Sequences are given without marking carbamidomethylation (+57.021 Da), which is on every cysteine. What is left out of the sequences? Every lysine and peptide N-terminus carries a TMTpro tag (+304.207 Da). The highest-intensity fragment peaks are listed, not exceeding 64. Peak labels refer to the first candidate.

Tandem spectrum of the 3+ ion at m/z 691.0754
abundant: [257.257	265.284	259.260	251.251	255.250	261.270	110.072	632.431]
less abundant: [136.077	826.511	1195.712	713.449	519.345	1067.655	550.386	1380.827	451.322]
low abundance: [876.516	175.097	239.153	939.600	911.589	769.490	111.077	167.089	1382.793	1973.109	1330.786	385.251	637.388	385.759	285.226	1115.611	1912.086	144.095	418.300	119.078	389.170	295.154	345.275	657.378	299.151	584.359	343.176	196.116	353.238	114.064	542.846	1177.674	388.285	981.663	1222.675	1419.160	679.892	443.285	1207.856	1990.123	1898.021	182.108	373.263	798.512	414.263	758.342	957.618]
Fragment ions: 110.072 imm H | 111.077 imm H isotope | 136.077 imm Y | 385.251 b4++ | 418.300 b1 | 451.322 y1 | 519.345 b2 | 550.386 y2 | 632.431 b3 | 679.892 b9++ | 713.449 y3 | 769.490 b4 | 798.512 a5 | 826.511 b5 | 876.516 y4 | 939.600 b6 | 1067.655 b7 | 1115.611 y6-NH3 | 1195.712 b8
Ranking:
* LTLHGLQQYYVK - 0.99
Calculated mass: 2070.2123 Da | Mass error: -3.8 ppm | Matched intensity: 29% | Bonds covered: 11 of 11 | Observed mass: 2070.204 Da

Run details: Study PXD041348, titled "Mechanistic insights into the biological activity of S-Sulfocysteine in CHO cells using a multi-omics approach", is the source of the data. Species sampled: Cricetulus griseus. Conditions of this sample: run type: fraction series; strain: CHO-K1 GS; material: cells; extract: tryptic peptides, high pH reversed-phase fraction; fraction: fraction 4. Digestion of the proteins employed trypsin. Instrument for these spectra: timsTOF Pro.